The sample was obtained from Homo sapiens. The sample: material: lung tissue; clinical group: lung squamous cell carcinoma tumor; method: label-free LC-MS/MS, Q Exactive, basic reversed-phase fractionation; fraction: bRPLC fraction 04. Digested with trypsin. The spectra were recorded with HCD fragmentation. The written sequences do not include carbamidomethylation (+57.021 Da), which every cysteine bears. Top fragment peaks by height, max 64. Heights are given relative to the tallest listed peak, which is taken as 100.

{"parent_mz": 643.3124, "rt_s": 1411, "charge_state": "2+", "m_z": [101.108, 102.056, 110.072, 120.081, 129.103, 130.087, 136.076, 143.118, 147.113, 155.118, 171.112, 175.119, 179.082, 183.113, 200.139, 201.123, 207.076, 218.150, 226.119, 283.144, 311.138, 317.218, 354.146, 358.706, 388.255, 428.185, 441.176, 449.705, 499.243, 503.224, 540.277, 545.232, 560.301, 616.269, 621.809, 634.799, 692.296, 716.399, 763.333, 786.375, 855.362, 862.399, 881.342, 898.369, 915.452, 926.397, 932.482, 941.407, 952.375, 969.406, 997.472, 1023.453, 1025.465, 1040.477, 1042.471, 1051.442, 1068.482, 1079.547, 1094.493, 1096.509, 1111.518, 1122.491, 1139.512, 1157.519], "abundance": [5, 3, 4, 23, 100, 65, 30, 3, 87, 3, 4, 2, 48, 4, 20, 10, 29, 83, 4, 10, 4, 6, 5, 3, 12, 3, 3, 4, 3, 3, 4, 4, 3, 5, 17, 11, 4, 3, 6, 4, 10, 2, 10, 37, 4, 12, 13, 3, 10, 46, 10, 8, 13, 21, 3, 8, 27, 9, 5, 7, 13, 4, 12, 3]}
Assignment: [+43.0058]-YFSERGDAVAK - firm, 99%
Elemental formula: C56H84N16O19 | Mass error: +0.3 ppm | Matched intensity: 83% | Bond coverage: 9 of 10 | From protein: Proteasome activator complex subunit 2 (PSME2, Q9UL46) | Residues: 167-177 | Measured neutral mass: 1284.610 Da
Labelled peaks: 101.108 [imm K], 102.056 [imm E], 120.081 [imm F], 129.103 [y1-H2O], 130.087 [y1-NH3], 136.076 [imm Y], 143.118 [internal AV-CO], 147.113 [y1], 171.112 [internal AV], 179.082 [a1], 200.139 [y2-H2O], 201.123 [y2-NH3], 207.076 [b1], 218.150 [y2], 317.218 [y3], 354.146 [b2], 358.706 [y7++], 388.255 [y4], 441.176 [b3], 540.277 [y10++], 560.301 [y6], 634.799 [parent-NH3++], 716.399 [y7], 881.342 [b7-NH3], 898.369 [b7], 915.452 [y9-NH3], 932.482 [y9], 941.407 [a8], 952.375 [b8-NH3], 969.406 [b8], 1040.477 [a9], 1051.442 [b9-NH3], 1068.482 [b9], 1079.547 [y10], 1111.518 [a10], 1122.491 [b10-NH3], 1139.512 [b10]